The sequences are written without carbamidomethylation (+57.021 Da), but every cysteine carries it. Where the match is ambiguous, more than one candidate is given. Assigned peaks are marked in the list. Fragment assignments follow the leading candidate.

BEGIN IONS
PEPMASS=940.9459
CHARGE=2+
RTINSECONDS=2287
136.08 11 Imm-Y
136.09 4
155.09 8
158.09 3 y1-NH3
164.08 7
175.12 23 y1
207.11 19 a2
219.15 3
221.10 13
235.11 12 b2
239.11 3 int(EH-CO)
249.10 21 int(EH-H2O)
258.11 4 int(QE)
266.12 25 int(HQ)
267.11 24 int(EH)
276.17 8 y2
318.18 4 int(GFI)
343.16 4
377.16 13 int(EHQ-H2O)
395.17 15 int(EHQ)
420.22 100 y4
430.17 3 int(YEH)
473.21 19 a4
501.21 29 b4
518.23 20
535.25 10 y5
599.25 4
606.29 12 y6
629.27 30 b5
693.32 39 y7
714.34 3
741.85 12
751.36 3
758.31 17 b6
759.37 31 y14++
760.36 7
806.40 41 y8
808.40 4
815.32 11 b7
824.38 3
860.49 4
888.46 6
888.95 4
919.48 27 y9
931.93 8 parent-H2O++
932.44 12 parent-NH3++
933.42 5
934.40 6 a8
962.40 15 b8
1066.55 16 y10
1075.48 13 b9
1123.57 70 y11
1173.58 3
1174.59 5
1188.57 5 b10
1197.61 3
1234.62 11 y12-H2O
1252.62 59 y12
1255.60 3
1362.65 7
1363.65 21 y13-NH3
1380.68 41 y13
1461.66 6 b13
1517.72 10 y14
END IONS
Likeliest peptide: AYEHQEGFILSADGSTR
Estimated probability: 0.99
Formula: C81H121N23O29 | Theoretical neutral mass: 1879.8701 Da | Matched intensity: 86% | Bond coverage: 14 of 16 | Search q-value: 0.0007 | Measured neutral mass: 1879.877 Da | Specificity: one end was not made by the enzyme | Residues whose order the peaks leave open: A1-Y2, G14-S15

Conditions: Species sampled: Streptomyces peucetius subsp. caesius. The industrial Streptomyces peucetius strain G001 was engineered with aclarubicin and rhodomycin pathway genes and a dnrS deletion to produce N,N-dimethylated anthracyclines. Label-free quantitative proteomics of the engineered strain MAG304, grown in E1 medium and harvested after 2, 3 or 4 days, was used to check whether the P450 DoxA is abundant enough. Enzyme: trypsin. Data were collected with HCD fragmentation on Q Exactive HF.